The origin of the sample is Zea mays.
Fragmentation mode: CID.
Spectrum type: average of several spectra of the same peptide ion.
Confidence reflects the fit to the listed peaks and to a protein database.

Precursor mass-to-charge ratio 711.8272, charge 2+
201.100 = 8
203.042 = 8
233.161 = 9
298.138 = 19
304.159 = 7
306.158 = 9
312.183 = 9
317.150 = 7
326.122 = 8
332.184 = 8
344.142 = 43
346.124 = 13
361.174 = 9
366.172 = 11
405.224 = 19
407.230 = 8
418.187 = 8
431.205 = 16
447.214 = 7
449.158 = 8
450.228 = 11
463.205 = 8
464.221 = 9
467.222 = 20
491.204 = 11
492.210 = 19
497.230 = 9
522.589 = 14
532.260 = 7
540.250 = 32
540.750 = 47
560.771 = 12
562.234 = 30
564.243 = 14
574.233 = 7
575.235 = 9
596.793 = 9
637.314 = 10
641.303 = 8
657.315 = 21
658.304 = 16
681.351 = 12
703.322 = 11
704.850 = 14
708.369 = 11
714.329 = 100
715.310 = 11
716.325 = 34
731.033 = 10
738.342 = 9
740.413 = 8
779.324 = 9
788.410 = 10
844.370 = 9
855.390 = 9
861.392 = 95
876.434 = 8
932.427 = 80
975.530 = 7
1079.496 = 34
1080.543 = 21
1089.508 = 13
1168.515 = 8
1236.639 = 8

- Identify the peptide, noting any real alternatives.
  DDIFAFGHDVMR
Certainty: 0.99
Alternatives: -

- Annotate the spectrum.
  y2 = 306.158, y3 = 405.224, y5 = 657.315, y6 = 714.329, y7 = 861.392, y7^2 = 431.205, y8 = 932.427, y9 = 1079.496, y9^2 = 540.250, y10^2 = 596.793, b3 = 344.142, b4 = 491.204, b5 = 562.234, y7-17 = 844.370, internal FAF = 366.172, internal DIFA = 447.214